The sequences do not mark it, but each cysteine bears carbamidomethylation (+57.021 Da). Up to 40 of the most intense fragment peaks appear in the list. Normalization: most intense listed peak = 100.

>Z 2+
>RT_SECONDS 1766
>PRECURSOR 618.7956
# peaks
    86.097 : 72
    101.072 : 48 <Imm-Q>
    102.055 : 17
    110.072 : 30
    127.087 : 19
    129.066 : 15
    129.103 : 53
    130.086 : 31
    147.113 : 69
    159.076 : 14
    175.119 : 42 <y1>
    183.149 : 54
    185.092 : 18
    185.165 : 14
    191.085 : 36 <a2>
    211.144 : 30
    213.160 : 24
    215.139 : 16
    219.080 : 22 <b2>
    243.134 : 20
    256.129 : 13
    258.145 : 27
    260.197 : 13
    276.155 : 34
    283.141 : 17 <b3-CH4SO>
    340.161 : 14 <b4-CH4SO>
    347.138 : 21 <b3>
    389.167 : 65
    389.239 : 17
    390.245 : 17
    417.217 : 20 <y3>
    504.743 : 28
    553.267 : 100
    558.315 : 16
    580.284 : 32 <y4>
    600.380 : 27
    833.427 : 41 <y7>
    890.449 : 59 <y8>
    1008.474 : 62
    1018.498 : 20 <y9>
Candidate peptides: {"M(+15.99)AQGPGVYQNR": 0.99}
Formula: C51H81N17O17S; Calculated mass: 1235.5717 Da; Mass error: +4.0 ppm; Intensity explained: 29%; Bond coverage: 6 of 10; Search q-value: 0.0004; Measured neutral mass: 1235.577 Da; Order taken from the database: M1-A2, P5-V7, Q9-N10

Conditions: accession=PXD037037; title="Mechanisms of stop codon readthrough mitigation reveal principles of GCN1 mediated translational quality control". Species listed for the study: Caenorhabditis elegans and Homo sapiens. The proteins underwent trypsin digestion. Precursors were fragmented using HCD; instrument: Q Exactive HF.